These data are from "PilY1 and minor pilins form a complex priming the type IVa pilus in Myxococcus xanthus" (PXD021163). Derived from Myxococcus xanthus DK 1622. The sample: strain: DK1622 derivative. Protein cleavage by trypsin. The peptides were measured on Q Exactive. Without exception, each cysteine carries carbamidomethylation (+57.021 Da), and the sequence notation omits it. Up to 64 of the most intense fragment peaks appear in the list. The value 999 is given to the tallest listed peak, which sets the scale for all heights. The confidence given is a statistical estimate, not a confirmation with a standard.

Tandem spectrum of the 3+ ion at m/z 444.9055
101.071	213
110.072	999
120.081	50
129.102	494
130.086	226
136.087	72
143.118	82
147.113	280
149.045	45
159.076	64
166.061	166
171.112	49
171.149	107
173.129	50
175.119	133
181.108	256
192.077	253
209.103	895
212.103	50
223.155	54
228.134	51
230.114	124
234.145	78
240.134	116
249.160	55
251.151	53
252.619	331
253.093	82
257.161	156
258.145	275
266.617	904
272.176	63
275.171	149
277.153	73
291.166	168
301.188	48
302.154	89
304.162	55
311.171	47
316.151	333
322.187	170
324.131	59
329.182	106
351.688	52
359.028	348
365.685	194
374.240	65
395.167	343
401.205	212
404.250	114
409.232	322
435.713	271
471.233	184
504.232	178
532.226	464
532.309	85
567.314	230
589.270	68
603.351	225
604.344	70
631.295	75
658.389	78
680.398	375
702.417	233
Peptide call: HDAAHVVASAVQK
How sure: 99%
Theoretical neutral mass: 1331.6946 Da | Intensity explained: 68% | Cleavages seen: 10 of 12 | Protein's organism: Myxococcus xanthus | Observed mass: 1331.695 Da
Fragment assignments:
| m/z | ion |
|---|---|
| 147.113 | y1 |
| 275.171 | y2 |
| 374.240 | y3 |
| 532.309 | y5 |
| 603.351 | y6 |
| 702.417 | y7 |
| 253.093 | b2 |
| 324.131 | b3 |
| 395.167 | b4 |
| 532.226 | b5 |
| 266.617 | b5^2+ |
| 631.295 | b6 |
| 316.151 | b6^2+ |
| 365.685 | b7^2+ |
| 401.205 | b8^2+ |
| 129.102 | y1-18 |
| 130.086 | y1-17 |
| 257.161 | y2-18 |
| 258.145 | y2-17 |
| 435.713 | b9-18^2+ |
| 471.233 | b10-18^2+ |
| 504.232 | a5 |
| 143.118 | VA-28 internal |
| 159.076 | AS internal |
| 171.112 | VA internal |
| 181.108 | AH-28 internal |
| 209.103 | AH internal |
| 212.103 | ASA-18 internal |
| 228.134 | VQ internal |
| 230.114 | ASA internal |
| 329.182 | VASA internal |
| 101.071 | Q immonium |
| 110.072 | H immonium |